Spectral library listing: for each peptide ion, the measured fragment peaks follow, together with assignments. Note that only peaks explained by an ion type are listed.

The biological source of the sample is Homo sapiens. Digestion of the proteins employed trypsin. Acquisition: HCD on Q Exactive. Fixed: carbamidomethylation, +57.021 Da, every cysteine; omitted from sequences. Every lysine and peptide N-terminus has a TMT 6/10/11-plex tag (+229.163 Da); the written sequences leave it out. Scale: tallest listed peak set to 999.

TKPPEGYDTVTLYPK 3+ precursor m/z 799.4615
- 136.076:69 "immonium Y"
- 183.113:16 "internal TV-18"
- 201.123:19 "internal TV"
- 230.170:418 "whole tag"
- 237.169:17 "y2^2"
- 303.224:19 "a1"
- 331.219:31 "b1"
- 344.741:71 "b2^2"
- 376.276:235 "y1"
- 473.329:999 "y2"
- 506.315:181 "b5^2"
- 534.827:67 "b6^2"
- 562.219:20 "internal PEGYD"
- 616.359:26 "b7^2"
- 636.389:197 "y3"
- 660.480:24 "a2"
- 673.872:573 "b8^2"
- 688.479:130 "b2"
- 715.392:121 "b9-18^2"
- 724.395:275 "b9^2"
- 749.476:82 "y4"
- 764.930:110 "b10-18^2"
- 773.930:112 "b10^2"
- 815.448:257 "b11-18^2"
- 824.456:138 "b11^2"
- 850.527:115 "y5"
- 949.585:25 "y6"
- 1068.639:25 "b6"
- 1447.791:27 "b9"
Confidence in the match: near certain

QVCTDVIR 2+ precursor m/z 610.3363
- 133.043:42 "immonium C(cam)"
- 158.092:118 "y1-17"
- 175.119:726 "y1"
- 217.082:24 "internal TD"
- 230.170:473 "whole tag"
- 260.107:23 "internal VC"
- 271.176:96 "y2-17"
- 288.203:74 "y2"
- 330.234:200 "a1"
- 358.228:396 "b1"
- 377.112:93 "internal CTD"
- 387.271:657 "y3"
- 429.303:46 "a2"
- 457.297:265 "b2"
- 476.180:93 "internal VCTD"
- 502.298:26 "y4"
- 617.328:152 "b3"
- 763.374:105 "y6"
- 833.402:999 "b5"
- 862.444:181 "y7"
- 904.477:50 "a6"
- 932.471:208 "b6"
Confidence in the match: near certain

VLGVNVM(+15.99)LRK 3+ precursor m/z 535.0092
- 230.170:586 "whole tag"
- 301.244:141 "a1"
- 323.234:61 "y3^2"
- 329.239:149 "b1"
- 376.276:205 "y1"
- 442.324:80 "b2"
- 499.344:170 "b3"
- 513.676:999 "p-64^3"
- 570.418:41 "a4"
- 598.413:167 "b4"
- 628.434:63 "y3-17"
- 712.455:256 "b5"
- 783.528:118 "a6"
- 811.523:46 "b6"
- 894.562:23 "b7-64"
- 941.608:44 "y6-64"
- 1097.700:18 "y8-64"
- 1210.782:38 "y9-64"
Confidence in the match: near certain

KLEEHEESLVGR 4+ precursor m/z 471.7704
- 158.092:67 "y1-17"
- 173.128:87 "internal SL-28"
- 175.119:177 "y1"
- 201.123:46 "internal SL"
- 215.114:101 "y2-17"
- 230.170:700 "whole tag"
- 232.140:97 "y2"
- 314.183:36 "y3-17"
- 331.208:205 "y3"
- 365.890:174 "b5^3"
- 408.904:111 "b6^3"
- 415.281:450 "b3^2"
- 444.295:119 "y4"
- 467.266:40 "p-18^4"
- 479.802:999 "b4^2"
- 531.326:343 "y5"
- 548.334:233 "b5^2"
- 612.852:115 "b6^2"
- 642.360:134 "y6-18"
- 660.367:262 "y6"
- 677.373:37 "b7^2"
- 771.404:57 "y7-18"
- 789.410:122 "y7"
Confidence in the match: near certain